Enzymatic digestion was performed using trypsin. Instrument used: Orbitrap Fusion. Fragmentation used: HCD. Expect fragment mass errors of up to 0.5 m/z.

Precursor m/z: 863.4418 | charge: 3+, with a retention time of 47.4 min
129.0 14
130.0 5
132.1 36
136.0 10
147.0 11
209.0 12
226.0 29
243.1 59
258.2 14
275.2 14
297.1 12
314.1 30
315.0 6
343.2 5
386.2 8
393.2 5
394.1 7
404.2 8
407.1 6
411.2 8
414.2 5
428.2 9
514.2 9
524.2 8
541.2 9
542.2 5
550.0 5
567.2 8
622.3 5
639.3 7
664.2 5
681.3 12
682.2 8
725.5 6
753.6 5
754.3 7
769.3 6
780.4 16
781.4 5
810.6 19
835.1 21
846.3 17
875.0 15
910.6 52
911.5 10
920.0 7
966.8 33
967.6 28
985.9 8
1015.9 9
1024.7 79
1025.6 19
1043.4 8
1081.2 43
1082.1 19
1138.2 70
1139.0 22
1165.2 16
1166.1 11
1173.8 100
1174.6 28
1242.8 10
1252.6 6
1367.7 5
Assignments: 147.0 y1 +K, 275.2 y2 +Q, 404.2 y3 +E, 567.2 y4 +Y, 681.3 y5 +N, 780.4 y6 +V, 754.3 y12^2, 810.6 y13^2 +I, 875.0 y14^2 +E, 910.6 y15^2 +A, 1024.7 y17^2 +DI, 1081.2 y18^2 +L, 1138.2 y19^2 +N, 1173.8 y20^2 +A, 243.1 b2 +NQ, 314.1 b3 +A, 428.2 b4 +N, 541.2 b5 +L, 769.3 b7 +DI, 129.0 y1-H2O, 258.2 y2-NH3, 386.2 y3-H2O, 664.2 y5-NH3, 226.0 b2-NH3, 297.1 b3-NH3, 411.2 b4-NH3, 524.2 b5-NH3, 846.3 b15-H2O^2, 966.8 y16^2 or y8, 136.0 Imm-Y, 781.4 y6 13C
Top hit: NQANLDIAEIRQQQSVVNYEQK (confidence 0.95)
Elemental formula: C109H178N34O39; Precursor error: +1.7 ppm; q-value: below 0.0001; Observed mass: 2587.304 Da